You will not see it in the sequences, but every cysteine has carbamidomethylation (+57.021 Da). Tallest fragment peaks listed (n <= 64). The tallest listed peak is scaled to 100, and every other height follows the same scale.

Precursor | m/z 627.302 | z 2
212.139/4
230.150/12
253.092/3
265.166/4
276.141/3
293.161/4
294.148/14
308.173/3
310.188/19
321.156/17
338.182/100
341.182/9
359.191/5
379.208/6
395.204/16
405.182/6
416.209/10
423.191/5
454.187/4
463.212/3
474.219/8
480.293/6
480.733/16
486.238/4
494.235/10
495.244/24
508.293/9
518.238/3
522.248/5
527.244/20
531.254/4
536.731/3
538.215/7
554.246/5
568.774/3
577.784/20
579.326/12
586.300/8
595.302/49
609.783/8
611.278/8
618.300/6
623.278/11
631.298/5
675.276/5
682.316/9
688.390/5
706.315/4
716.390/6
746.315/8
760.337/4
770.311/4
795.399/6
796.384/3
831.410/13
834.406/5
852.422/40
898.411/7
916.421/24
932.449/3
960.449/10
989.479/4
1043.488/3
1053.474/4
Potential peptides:
1) K(+72.02)HGLAHDEM(+15.99)K (confidence 0.75)
Fragment assignments: 338.182 (b2), 595.302 (p-CH4SO^2+), 852.422 (y8-CH4SO), 916.421 (y8), 495.244 (y9-CH4SO^2+), 527.244 (y9^2+), 310.188 (a2), 321.156 (b2-NH3), 480.733 (b8^2+), 395.204 (b3), 294.148 (y2), 831.410 (b7), 230.150 (y2-CH4SO), 579.326 (b5), 416.209 (b7^2+), 960.449 (b8), 508.293 (b4), 682.316 (y6-CH4SO), 611.278 (y5-CH4SO), 474.219 (y4-CH4SO), 746.315 (y6), 538.215 (y4), 898.411 (y8-H2O), 480.293 (a4), 716.390 (b6), 405.182 (y3-H2O), 379.208 (int. HGLA), 618.300 (p-H2O^2+), 795.399 (y7-CH4SO), 675.276 (y5), 423.191 (y3), 359.191 (y3-CH4SO), 688.390 (a6), 554.246 (b9^2+), 989.479 (y9-CH4SO), 1053.474 (y9), 1043.488 (b9-CH4SO), 518.238 (y9-H2O^2+), 308.173 (int. HGL), 253.092 (int. HD)

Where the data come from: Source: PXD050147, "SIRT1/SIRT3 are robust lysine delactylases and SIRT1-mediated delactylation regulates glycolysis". Sample species: Homo sapiens. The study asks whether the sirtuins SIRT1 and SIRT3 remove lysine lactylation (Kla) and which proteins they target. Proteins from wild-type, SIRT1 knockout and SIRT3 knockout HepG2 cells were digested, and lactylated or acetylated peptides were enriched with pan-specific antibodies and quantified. Experimental condition: strain: HepG2; material: cells; health: hepatoblastoma; genotype: SIRT1 knockout; extract: lysine lactylation peptide enrichment (pan anti-Kla). Proteins were digested with trypsin. Recorded with HCD fragmentation (instrument: Q Exactive HF).